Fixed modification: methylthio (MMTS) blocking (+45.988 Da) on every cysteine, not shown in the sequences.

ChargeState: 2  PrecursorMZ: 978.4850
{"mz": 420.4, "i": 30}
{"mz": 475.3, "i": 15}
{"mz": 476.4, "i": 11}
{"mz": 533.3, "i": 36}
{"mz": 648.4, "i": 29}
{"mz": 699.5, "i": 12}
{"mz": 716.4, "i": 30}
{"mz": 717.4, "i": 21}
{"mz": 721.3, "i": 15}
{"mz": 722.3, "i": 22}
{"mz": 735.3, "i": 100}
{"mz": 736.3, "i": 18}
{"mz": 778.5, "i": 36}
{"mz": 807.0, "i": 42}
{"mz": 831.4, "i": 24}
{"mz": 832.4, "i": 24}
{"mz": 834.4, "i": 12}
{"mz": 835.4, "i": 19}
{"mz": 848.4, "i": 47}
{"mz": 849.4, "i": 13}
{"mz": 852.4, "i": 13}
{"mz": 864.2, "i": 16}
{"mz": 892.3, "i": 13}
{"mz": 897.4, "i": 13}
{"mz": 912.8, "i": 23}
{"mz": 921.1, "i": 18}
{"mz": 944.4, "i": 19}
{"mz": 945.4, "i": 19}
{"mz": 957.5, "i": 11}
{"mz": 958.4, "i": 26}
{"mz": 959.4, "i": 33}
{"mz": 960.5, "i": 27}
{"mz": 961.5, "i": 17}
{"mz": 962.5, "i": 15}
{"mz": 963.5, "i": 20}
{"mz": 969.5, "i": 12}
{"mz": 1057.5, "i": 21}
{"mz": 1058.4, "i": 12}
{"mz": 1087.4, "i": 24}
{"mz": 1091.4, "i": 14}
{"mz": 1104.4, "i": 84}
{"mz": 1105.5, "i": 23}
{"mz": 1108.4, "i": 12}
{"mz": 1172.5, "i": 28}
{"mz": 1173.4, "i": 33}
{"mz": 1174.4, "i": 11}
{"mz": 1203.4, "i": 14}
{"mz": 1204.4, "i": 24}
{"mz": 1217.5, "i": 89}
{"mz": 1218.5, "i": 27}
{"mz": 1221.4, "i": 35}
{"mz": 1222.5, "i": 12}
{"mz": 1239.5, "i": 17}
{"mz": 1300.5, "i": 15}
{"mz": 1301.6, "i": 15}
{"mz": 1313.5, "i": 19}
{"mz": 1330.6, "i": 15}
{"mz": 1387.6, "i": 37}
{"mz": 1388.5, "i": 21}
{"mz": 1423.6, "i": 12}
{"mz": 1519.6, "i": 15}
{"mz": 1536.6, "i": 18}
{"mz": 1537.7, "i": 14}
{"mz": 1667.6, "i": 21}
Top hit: DGGNGPAGLLQQISDIMGGR, 99%
Chemical formula: C80H134N26O29S; Calculated monoisotopic mass: 1954.9531 Da; Mass error: +1.2 ppm; Organism: Bemisia tabaci
Assignments:
533.3	y5
648.4	y6
721.3	b9-H2O
722.3	b9-NH3
735.3	y7
736.3	y7 iso1
778.5	y15++
807.0	y16++
831.4	y8-NH3
834.4	b10-H2O
835.4	b10-NH3
848.4	y8
849.4	y8 iso1
852.4	b10
864.2	y17++
892.3	y18++
921.1	y19++
958.4	y9-H2O
959.4	y9-NH3
963.5	b11-NH3
969.5	parent-H2O++
1087.4	y10-NH3
1091.4	b12-NH3
1104.4	y10
1105.5	y10 iso1
1108.4	b12
1203.4	b13-H2O
1217.5	y11
1218.5	y11 iso1
1221.4	b13
1222.5	b13 iso1
1330.6	y12
1387.6	y13
1388.5	y13 iso1
1423.6	b15
1536.6	b16
1537.7	b16 iso1
1667.6	b17

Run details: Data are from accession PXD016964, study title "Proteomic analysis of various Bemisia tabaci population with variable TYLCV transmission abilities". Biological source: Bemisia tabaci. Sample details: material: whole adult insects; medium: cotton seedlings. Cleaved with trypsin. Source instrument: LTQ Orbitrap Velos. Low-resolution MS/MS; allow 0.5 m/z on fragment masses.